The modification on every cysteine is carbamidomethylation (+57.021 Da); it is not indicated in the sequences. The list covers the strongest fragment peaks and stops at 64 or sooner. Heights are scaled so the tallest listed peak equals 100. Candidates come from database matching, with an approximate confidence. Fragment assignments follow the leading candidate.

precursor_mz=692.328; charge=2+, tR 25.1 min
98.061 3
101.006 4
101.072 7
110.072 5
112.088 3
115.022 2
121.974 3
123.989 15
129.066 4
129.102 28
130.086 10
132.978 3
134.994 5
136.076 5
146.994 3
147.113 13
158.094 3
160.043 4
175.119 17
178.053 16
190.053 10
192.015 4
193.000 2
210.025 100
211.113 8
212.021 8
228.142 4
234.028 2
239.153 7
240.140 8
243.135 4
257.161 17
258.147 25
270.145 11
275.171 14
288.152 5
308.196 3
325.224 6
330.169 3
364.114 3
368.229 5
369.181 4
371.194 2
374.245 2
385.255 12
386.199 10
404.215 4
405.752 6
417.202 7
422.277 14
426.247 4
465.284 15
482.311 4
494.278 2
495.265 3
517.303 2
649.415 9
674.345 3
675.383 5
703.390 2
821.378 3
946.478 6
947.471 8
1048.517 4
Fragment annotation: imm(Q) (101.072) | y1-H2O (129.102) | y1-NH3 (130.086) | y1 (147.113) | b1 (190.053) | y2-H2O (257.161) | y2-NH3 (258.147) | y2 (275.171)
Candidate peptides: {"(ac)-M(ox)TM(ox)DKSELVQK": "90%"}
Modified residues: acetylation on the N-terminus, oxidation on M1 and oxidation on M3; Elemental formula: C56H98N14O22S2; Theoretical neutral mass: 1382.6422 Da; Backbone bonds with an ion: 3 of 10; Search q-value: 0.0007; Protein match: 14-3-3 protein beta/alpha (Ywhab, Q9CQV8); Location: 1-11; Protein's organism: Mus musculus; Stretches of unproven order: T2-V9

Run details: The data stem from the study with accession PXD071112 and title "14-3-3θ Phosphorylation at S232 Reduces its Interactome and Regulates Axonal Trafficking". Sample origin: Mus musculus. Conditions of this sample: material: cerebral cortex; genotype: Cre control; sex: female; time: 3 months of age; extract: anti-14-3-3θ immunoprecipitation. The peptides result from digestion with trypsin. Spectra from LTQ Orbitrap Velos, fragmentation method HCD.